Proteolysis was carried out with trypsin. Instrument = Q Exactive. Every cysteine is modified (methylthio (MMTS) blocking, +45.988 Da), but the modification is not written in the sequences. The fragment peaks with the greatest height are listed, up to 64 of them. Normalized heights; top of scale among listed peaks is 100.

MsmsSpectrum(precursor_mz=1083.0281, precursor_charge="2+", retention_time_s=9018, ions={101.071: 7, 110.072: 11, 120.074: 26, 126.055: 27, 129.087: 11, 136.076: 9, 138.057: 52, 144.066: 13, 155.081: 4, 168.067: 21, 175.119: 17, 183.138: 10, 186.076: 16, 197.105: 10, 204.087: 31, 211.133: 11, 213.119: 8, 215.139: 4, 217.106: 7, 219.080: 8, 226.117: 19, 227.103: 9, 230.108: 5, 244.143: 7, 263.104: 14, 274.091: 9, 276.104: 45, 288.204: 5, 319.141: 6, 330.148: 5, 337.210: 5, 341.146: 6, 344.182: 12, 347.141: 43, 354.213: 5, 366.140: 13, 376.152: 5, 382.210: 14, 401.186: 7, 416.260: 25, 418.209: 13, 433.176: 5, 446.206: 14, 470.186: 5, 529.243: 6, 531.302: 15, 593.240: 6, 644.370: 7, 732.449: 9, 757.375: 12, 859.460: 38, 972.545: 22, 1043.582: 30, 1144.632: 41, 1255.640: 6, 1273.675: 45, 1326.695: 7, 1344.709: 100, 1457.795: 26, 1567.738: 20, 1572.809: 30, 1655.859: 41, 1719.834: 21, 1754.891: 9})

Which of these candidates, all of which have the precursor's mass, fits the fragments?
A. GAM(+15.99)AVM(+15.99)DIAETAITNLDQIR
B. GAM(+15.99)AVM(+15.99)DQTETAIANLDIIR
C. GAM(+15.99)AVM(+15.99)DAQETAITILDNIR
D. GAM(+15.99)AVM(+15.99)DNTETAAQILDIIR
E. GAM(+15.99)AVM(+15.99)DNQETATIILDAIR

Option A. b and y ions matched: 17 for A, 9 for B, 9 for C, 9 for D and 9 for E.

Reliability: near certain, 99%
Annotation: 1344.709: y12, 1273.675: y11, 276.104: b3, 347.141: b4, 1655.859: y15-CH4SO, 1144.632: y10, 859.460: y7, 1572.809: y14, 1043.582: y9, 1457.795: y13, 416.260: y3, 972.545: y8, 1719.834: y15, 175.119: y1, 446.206: b5, 382.210: b5-CH4SO, 418.209: a5, 219.080: AM(+15.99) internal, 101.071: a2, 644.370: y5, 1326.695: y12-H2O, 319.141: a4, 529.243: b6-CH4SO, 593.240: b6, 376.152: M(+15.99)DI internal, 433.176: AVM(+15.99)D internal, 288.204: y2, 215.139: IT internal